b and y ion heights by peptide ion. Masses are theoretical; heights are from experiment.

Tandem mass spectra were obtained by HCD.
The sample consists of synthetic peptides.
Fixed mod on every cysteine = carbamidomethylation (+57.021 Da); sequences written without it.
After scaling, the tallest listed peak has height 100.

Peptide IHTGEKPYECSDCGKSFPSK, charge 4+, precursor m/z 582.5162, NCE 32
147.113, 27 y1
234.145, 10 y2
251.150, 100 b2
331.198, 46 y3
347.200, 2 y6++
352.198, 10 b3
375.711, 4 y7++
455.726, 48 y8++
478.266, 10 y4
528.261, 6 b9++
538.262, 7 b5
556.756, 6 y10++
565.298, 26 y5
597.268, 8 y15+++
636.771, 15 y11++
651.793, 3 b11++
659.289, 11 y17+++
666.357, 3 b6
692.972, 83 y18+++
701.292, 20 y12++
709.306, 4 b12++
727.651, 4 b19+++
738.658, 9 y19+++
750.414, 17 y7
782.824, 16 y13++
831.350, 63 y14++
895.398, 7 y15++
910.445, 11 y8
988.430, 4 y17++
1025.472, 8 y9
1112.504, 10 y10
1272.535, 7 y11
1401.577, 4 y12

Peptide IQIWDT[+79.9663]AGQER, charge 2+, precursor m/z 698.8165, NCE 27
175.119, 4 y1
242.150, 100 b2
304.162, 3 y2
355.234, 23 b3
432.220, 2 y3
489.242, 16 y4
521.703, 8 y8++
541.313, 4 b4
560.279, 13 y5
578.245, 11 y9++
642.274, 5 y10++
656.340, 4 b5
741.293, 6 y6
856.320, 20 y7
1042.399, 53 y8
1155.483, 56 y9

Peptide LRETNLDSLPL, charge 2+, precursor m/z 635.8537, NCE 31
132.102, 3 y1
229.155, 100 y2
342.239, 2 y3
421.722, 1 b7++
465.238, 3 b8++
500.283, 2 b4
614.326, 4 b5
727.410, 2 b6
842.437, 13 b7
929.469, 26 b8
1042.553, 55 b9
1139.605, 1 b10

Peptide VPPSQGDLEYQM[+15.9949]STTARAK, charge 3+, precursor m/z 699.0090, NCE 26
147.113, 3 y1
197.128, 17 b2
441.229, 1 y8++
505.258, 3 y9++
546.336, 3 y5
586.790, 6 y10++
647.383, 4 y6
681.320, 3 b7
707.853, 1 y12++
734.416, 7 y7
793.878, 3 y14++
857.907, 4 y15++
881.451, 6 y8
901.423, 7 y16++
923.447, 3 b9
949.949, 100 y17++
998.476, 6 y18++
1086.510, 1 b10
1172.573, 1 y10

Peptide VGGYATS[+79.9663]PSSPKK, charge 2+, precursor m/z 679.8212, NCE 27
147.113, 23 y1
157.097, 8 b2
214.119, 20 b3
372.261, 23 y3
377.182, 21 b4
448.219, 20 b5
456.215, 3 y8++
491.734, 6 y9++
549.267, 8 b6
573.266, 11 y10++
601.776, 26 y11++
810.376, 59 y7
911.423, 100 y8
982.461, 88 y9
1145.524, 7 y10
1202.545, 7 y11
1212.530, 5 b12
1259.567, 12 y12

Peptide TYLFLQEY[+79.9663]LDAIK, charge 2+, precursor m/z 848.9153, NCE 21
147.113, 19 y1
265.118, 74 b2
378.202, 70 b3
525.271, 24 b4
638.355, 57 b5
660.318, 27 y10++
716.860, 98 y11++
802.375, 21 y6
931.417, 32 y7
1059.476, 35 y8
1172.560, 100 y9
1319.628, 87 y10

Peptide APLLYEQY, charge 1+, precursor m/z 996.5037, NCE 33
169.097, 34 b2
182.081, 7 y1
282.181, 100 b3
310.140, 20 y2
395.265, 68 b4
439.182, 3 y3
558.329, 26 b5
602.246, 4 y4
687.371, 25 b6
715.330, 3 y5
815.430, 10 b7
925.467, 3 y7

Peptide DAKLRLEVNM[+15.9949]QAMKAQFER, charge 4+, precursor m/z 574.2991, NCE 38
175.119, 42 y1
187.071, 11 b2
226.119, 2 y3++
260.145, 6 y6+++
292.679, 6 b5++
304.162, 6 y2
315.166, 2 b3
389.714, 16 y6++
396.213, 6 b10+++
413.743, 10 b7++
428.250, 3 b4
451.230, 29 y3
455.234, 8 y7++
463.277, 9 b8++
490.753, 14 y8++
520.298, 22 b9++
554.782, 7 y9++
579.289, 39 y4
584.352, 3 b5
593.816, 10 b10++
628.300, 4 y10++
650.326, 100 y5
657.845, 7 b11++
660.677, 13 y16+++
685.321, 5 y11++
703.375, 14 y17+++
778.421, 48 y6
826.478, 13 b7
909.461, 30 y7
925.547, 7 b8
980.498, 16 y8
1039.589, 4 b9